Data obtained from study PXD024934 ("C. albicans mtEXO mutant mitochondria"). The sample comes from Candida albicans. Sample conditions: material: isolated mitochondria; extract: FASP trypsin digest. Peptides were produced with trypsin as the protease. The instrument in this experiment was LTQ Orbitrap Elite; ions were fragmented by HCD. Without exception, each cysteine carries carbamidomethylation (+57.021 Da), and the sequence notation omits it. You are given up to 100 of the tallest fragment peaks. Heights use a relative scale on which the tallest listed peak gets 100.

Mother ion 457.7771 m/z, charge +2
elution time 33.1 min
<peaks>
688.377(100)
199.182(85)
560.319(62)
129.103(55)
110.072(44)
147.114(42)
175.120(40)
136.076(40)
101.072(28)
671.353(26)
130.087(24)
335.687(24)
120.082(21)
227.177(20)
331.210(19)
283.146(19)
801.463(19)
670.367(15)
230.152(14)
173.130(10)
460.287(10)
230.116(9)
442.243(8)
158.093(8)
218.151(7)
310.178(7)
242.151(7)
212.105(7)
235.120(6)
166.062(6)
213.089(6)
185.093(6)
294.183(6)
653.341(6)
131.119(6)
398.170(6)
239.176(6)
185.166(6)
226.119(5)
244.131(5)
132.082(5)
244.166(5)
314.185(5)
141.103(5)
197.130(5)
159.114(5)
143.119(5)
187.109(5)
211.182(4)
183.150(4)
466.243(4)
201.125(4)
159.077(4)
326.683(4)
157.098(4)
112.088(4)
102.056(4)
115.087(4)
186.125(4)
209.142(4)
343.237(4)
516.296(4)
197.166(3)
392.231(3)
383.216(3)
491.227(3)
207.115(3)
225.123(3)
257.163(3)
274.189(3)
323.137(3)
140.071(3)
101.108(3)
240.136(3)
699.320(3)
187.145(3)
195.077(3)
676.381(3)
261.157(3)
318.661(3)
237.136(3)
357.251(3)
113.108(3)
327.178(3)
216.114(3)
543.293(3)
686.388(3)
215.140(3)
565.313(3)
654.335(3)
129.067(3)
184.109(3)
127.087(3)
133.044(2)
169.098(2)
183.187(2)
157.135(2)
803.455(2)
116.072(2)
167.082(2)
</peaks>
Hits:
* LLQTQGVR | firm, 99%
Theoretical neutral mass: 913.5345 Da
Bonds covered: 6 of 7
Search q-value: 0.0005
Protein match: Galactose-1-phosphate uridylyltransferase (GAL7, A0A1D8PCM2)
Taxon: Candida albicans
Observed mass: 913.540 Da
Annotation:
- 175.120: y1
- 274.189: y2
- 331.210: y3
- 560.319: y5
- 688.377: y6
- 801.463: y7
- 227.177: b2
- 158.093: y1-NH3
- 257.163: y2-NH3
- 314.185: y3-NH3
- 442.243: y4-NH3
- 543.293: y5-NH3
- 670.367: y6-H2O
- 671.353: y6-NH3
- 335.687: y6-H2O++
- 392.231: y7-H2O++
- 199.182: a2
- 129.103: internal-GV-CO
- 157.098: internal-GV
- 212.105: internal-QT-H2O
- 230.116: internal-QT
- 242.151: internal-LQ
- 101.072: imm Q
- 112.088: imm R-NH3